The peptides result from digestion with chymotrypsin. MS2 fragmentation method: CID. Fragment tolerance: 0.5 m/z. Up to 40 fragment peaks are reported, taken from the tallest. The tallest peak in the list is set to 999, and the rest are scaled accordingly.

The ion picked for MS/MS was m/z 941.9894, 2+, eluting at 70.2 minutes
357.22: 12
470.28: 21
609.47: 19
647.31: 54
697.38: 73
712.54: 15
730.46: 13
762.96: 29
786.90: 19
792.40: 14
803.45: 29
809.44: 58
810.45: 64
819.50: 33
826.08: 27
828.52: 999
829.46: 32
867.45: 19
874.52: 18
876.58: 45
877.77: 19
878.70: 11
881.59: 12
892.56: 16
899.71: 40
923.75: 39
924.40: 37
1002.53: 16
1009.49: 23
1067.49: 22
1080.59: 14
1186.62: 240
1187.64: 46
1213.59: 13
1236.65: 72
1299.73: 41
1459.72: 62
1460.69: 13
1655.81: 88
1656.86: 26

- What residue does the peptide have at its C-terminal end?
  Leucine or isoleucine, L/I.

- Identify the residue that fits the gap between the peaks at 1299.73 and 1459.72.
  The observed gap, 159.99, agrees with the residue mass of cysteine (C) with carbamidomethylation, 160.03.

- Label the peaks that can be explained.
  647.31 = y6+, 697.38 = b6+, 803.45 = y7+, 819.50 = y16-H2O++, 826.08 = b16++, 828.52 = y16++, 874.52 = y8+, 876.58 = b17++, 1009.49 = b10+, 1080.59 = b11+, 1186.62 = y12+, 1187.64 = y12+ 13C, 1236.65 = b12+, 1299.73 = y13+, 1459.72 = y14+, 1460.69 = y14+ 13C, 1655.81 = y16+, 1656.86 = y16+ 13C

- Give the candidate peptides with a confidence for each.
  VQPVC[+57.0215]LPSGAARPSETTL
Confidence: confident, 99%